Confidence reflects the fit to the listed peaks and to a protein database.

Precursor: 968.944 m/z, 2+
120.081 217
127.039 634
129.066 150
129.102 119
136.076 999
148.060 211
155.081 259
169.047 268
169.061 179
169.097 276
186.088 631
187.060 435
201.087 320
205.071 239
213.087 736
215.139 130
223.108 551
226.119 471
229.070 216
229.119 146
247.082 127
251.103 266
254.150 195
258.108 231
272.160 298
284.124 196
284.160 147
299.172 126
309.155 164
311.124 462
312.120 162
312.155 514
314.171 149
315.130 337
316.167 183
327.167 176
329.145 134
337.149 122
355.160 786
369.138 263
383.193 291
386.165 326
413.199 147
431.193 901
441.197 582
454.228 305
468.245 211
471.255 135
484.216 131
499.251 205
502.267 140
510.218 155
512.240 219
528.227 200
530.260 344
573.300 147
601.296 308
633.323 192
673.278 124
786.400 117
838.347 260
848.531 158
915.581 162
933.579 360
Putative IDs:
  GQEALPAFDVAPDVESYE: 80%
Neutral mass: 1935.873 Da
Interpreted peaks:
120.081  imm F
136.076  imm Y
148.060  y1
169.061  b2-NH3
186.088  b2
284.124  internal APD
311.124  y2
312.155  internal PDV
314.171  internal EAL
315.130  b3
316.167  internal PAF
329.145  internal QEA
369.138  b4-NH3
383.193  internal DVAP
386.165  b4
431.193  internal PAFD
441.197  internal PDVE
471.255  a5
499.251  b5
528.227  internal PDVES
530.260  internal PAFDV
601.296  internal PAFDVA
838.347  y7

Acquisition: Proteolysis was carried out with trypsin. Data were collected on Q Exactive.